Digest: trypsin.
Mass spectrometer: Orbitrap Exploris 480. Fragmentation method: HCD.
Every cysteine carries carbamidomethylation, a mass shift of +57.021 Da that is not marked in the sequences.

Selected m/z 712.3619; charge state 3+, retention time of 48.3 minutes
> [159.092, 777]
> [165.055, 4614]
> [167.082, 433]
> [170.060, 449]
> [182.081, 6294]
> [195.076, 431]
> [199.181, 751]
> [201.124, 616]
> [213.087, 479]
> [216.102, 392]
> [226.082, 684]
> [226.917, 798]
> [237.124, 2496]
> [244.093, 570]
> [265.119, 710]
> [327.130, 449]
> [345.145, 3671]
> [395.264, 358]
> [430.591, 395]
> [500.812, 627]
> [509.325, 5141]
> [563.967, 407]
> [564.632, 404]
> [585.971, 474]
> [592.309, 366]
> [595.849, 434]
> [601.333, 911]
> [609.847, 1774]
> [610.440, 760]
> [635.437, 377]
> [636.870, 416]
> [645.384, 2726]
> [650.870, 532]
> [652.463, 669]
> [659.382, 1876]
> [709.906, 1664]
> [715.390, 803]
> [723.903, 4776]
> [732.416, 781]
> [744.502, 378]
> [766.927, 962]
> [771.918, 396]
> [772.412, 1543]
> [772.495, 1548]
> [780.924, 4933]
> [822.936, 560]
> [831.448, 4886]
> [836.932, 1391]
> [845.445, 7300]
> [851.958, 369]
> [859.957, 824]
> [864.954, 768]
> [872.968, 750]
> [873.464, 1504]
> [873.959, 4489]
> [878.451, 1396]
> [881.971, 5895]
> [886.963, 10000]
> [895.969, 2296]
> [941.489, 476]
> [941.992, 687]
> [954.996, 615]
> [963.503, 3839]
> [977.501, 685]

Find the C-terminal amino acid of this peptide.
Tyrosine [Y].

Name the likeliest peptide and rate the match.
* LILRRHPGGW(diox)VENETYY 90%

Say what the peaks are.
886.963: b15-H2O^2, 845.445: b14^2, 182.081: y1, 780.924: b13^2, 723.903: b12^2, 345.145: y2, 237.124: internal TY-CO, 895.969: b15^2, 659.382: b11^2, 609.847: b10^2, 772.495: b6-NH3, 772.412: b13-NH3^2, 836.932: b14-NH3^2, 601.333: b10-NH3^2, 715.390: b12-NH3^2, 159.092: Imm-W, 199.181: a2, 265.119: internal TY, 977.501: b16^2, 226.082: internal EN-H2O, 652.463: b5, 500.812: b9^2, 244.093: internal EN, 650.870: b11-NH3^2, 771.918: b13-H2O^2, 635.437: b5-NH3, 395.264: b6^2

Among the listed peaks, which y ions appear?
y1 and y2.

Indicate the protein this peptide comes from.
Sodium/potassium-transporting ATPase subunit alpha (A4LAB2), residues 1012 to 1028.